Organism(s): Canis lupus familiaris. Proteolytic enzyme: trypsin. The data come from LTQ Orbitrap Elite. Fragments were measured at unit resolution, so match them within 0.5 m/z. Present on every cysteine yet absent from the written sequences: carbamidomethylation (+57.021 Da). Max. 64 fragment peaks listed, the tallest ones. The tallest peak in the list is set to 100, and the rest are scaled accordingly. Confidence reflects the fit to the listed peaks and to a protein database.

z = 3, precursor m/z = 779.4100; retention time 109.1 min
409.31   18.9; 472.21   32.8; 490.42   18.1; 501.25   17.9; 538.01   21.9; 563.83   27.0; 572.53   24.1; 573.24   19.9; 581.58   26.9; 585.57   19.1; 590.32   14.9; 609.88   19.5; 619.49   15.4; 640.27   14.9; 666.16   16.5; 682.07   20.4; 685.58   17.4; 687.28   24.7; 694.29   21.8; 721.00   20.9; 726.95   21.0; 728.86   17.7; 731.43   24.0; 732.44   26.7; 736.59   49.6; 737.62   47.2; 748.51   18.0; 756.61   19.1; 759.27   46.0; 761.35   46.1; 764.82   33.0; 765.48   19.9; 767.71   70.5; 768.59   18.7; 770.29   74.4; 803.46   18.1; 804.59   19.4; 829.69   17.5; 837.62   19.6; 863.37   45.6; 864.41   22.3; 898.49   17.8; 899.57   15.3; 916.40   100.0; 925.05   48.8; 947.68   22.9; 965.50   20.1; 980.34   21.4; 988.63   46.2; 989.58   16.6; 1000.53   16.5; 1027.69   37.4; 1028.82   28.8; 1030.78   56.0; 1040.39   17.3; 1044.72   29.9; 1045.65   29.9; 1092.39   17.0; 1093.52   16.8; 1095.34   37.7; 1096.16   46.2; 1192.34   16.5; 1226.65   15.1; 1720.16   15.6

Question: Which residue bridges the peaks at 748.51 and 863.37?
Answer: Between the peaks lies a gap of 114.86, matching aspartate (D), for which the residue mass is 115.03.

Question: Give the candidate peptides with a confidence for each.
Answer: TRETPYDTQSLQNALKETLK (very high)

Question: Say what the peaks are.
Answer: 490.42 [y4], 590.32 [b10^2+], 687.28 [y12^2+ or b18-H2O^3+], 731.43 [y6], 748.51 [b6], 767.71 [b13^2+], 803.46 [b14^2+], 863.37 [b7], 864.41 [b7 M+1], 898.49 [y8-H2O], 916.40 [y8], 925.05 [y16^2+], 988.63 [b17^2+], 1040.39 [y18^2+], 1044.72 [y9], 1092.39 [b9], 1095.34 [b19^2+]

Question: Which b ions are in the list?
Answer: b6, b7, b9, b10, b13, b14, b17 and b19.

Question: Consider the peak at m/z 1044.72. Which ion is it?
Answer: Peak m/z 1044.72 -> y9: the last 9 residues (QNALKETLK), charge 1+.